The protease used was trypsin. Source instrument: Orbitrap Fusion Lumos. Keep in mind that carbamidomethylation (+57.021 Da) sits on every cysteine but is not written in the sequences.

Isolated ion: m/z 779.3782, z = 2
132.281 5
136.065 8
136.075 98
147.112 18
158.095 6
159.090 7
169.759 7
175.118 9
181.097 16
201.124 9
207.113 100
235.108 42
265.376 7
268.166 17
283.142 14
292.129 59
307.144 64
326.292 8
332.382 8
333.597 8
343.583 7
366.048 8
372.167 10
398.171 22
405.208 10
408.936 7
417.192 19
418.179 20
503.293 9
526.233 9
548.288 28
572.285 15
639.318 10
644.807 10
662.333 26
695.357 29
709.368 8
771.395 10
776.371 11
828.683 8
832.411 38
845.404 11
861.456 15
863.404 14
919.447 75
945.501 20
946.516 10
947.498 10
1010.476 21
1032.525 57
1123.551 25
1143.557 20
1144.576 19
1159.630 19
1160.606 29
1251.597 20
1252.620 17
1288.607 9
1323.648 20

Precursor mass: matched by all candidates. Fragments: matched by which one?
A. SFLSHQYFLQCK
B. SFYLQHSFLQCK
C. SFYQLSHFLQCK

SFYQLSHFLQCK, labeled C.

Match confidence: 99%
Peak assignments: a(2) = 207.11, imm. Y = 136.08, y(7) = 919.45, y(2) = 307.14, int. YQ = 292.13, y(8) = 1032.53, b(2) = 235.11, y(6) = 832.41, y(5) = 695.36, y(9) = 1160.61, y(4) = 548.29, y(10)^2 = 662.33, b(9) = 1123.55, b(3) = 398.17, b(8) = 1010.48, y(3)-NH3 = 418.18, y(9)-NH3 = 1143.56, y(10) = 1323.65, b(10) = 1251.60, y(3)-H2O = 417.19, y(1) = 147.11, y(9)-NH3^2 = 572.29, b(7) = 863.40, b(7)-H2O = 845.40, b(5) = 639.32, int. SHF = 372.17, b(4) = 526.23, int. LS = 201.12